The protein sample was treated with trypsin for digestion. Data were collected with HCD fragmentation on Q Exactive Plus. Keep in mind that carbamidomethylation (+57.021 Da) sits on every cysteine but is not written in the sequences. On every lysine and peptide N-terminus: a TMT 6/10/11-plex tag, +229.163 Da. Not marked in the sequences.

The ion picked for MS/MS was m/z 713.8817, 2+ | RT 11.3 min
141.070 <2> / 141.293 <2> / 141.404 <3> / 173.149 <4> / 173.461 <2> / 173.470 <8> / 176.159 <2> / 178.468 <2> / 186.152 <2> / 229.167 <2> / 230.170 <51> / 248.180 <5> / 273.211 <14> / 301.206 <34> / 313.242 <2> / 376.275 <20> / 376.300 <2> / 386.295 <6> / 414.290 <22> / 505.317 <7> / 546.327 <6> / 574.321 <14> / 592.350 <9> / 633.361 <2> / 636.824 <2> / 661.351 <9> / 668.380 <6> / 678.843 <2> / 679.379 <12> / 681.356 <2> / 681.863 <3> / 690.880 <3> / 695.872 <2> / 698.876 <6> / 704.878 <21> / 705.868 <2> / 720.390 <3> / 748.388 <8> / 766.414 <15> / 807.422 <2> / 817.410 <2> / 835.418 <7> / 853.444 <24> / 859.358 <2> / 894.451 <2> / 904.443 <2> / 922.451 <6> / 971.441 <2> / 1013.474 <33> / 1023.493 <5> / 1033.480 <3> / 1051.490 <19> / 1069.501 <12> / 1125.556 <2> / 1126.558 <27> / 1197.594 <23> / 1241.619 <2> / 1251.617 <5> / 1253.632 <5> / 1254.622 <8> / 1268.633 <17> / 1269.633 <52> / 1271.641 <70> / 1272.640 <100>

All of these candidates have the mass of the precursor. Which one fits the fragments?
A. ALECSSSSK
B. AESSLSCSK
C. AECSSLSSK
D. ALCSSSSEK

(D)

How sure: confident
Ions assigned:
  230.170 whole tag
  273.211 a_1
  301.206 b_1
  376.275 y_1
  386.295 a_2
  414.290 b_2
  505.317 y_2
  546.327 a_3
  574.321 b_3
  592.350 y_3
  633.361 a_4
  661.351 b_4
  679.379 y_4
  704.878 p-H2O 2+
  720.390 a_5
  748.388 b_5
  766.414 y_5
  807.422 a_6
  817.410 b_6-H2O
  835.418 b_6
  853.444 y_6
  894.451 a_7
  904.443 b_7-H2O
  922.451 b_7
  1013.474 y_7
  1023.493 a_8
  1033.480 b_8-H2O
  1051.490 b_8
  1126.558 y_8